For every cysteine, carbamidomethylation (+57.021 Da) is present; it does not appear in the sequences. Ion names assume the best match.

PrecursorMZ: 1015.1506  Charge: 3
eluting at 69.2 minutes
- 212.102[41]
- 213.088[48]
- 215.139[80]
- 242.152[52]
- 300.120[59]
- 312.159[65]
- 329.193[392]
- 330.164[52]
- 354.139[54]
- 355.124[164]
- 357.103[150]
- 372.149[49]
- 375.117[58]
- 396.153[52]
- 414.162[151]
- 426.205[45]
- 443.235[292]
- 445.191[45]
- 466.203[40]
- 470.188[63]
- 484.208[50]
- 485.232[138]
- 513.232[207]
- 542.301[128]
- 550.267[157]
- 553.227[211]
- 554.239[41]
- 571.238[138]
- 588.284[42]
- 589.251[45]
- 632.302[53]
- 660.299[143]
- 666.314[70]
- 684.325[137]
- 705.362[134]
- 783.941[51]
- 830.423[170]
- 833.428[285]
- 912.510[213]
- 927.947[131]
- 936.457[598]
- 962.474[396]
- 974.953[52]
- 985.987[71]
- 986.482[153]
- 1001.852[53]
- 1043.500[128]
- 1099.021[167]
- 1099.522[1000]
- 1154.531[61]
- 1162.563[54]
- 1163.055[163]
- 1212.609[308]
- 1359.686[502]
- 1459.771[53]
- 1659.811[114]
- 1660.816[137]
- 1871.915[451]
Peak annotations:
  212.102 internal-NP
  213.088 internal-PD
  215.139 b2
  300.120 internal-PDS
  312.159 b3-H2O
  329.193 y3
  330.164 b3
  372.149 internal-QQD
  375.117 internal-DDGS
  414.162 internal-PDSN
  426.205 y4-NH3
  443.235 y4
  445.191 b4
  484.208 b5-H2O
  485.232 internal-IQQD
  513.232 internal-PDSNV
  542.301 y5
  550.267 y9++
  571.238 b6-H2O
  589.251 b6
  660.299 internal-PDSNVF
  684.325 b7-H2O
  705.362 y6
  830.423 y14++
  833.428 y7
  927.947 y16-NH3++
  936.457 y16++
  962.474 y8
  985.987 y17++
  986.482 y17++ isotope
  1043.500 y18++
  1099.021 y19-NH3++
  1099.522 y9
  1154.531 b11-H2O
  1162.563 y20-H2O++
  1163.055 y20-NH3++
  1212.609 y10
  1359.686 y11
  1659.811 y14
  1660.816 y14 isotope
  1871.915 y16
Ranked matches:
  TLDDGSIQQDVPDSNVFIHEQYVNPGR	99%
PTMs: none | Molecular formula: C131H199N37O47 | Error: -0.6 ppm | Matched intensity: 84% | Organism: Dreissena polymorpha

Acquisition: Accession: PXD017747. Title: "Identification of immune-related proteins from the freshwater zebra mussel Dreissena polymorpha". The sample originates from Dreissena polymorpha. Hemolymph centrifuged into hemocytes (Tri-reagent extraction) and plasma (acetone precipitation); short SDS-PAGE migration, single band, trypsin digestion; nanoLC C18 90 min gradient, Q Exactive HF data-dependent Top20, spectral counting. Protein digestion was performed with trypsin. Spectrometer: Q Exactive HF.